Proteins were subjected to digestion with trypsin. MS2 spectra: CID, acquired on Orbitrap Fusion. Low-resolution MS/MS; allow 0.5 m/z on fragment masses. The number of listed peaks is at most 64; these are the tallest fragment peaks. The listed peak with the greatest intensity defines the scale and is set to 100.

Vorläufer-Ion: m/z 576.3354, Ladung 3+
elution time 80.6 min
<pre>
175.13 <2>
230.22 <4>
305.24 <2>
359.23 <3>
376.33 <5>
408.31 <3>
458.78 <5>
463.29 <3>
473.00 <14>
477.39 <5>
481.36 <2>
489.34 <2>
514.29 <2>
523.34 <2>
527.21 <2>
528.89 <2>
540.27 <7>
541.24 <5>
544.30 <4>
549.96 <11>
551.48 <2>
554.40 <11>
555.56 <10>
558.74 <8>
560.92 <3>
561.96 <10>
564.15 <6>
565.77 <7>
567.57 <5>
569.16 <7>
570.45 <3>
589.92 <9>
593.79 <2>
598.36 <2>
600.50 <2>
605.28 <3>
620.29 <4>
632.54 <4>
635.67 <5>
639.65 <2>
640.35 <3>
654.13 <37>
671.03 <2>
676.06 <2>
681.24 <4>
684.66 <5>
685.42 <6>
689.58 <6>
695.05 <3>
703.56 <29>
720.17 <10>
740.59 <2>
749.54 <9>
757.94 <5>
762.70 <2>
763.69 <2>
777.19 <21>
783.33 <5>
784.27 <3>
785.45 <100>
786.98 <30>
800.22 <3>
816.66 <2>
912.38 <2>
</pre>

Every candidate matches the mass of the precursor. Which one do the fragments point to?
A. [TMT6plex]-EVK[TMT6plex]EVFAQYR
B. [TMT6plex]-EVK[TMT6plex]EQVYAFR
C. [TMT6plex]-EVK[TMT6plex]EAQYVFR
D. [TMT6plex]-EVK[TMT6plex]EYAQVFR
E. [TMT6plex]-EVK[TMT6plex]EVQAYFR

D ([TMT6plex]-EVK[TMT6plex]EYAQVFR).

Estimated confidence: 99%
Annotation:
  175.13 y1
  620.29 y5
  783.33 y6
  912.38 y7
  359.23 b1
  473.00 b4++
  554.40 b5++
  589.92 b6++
  654.13 b7++
  703.56 b8++
  777.19 b9++
  784.27 y6 13C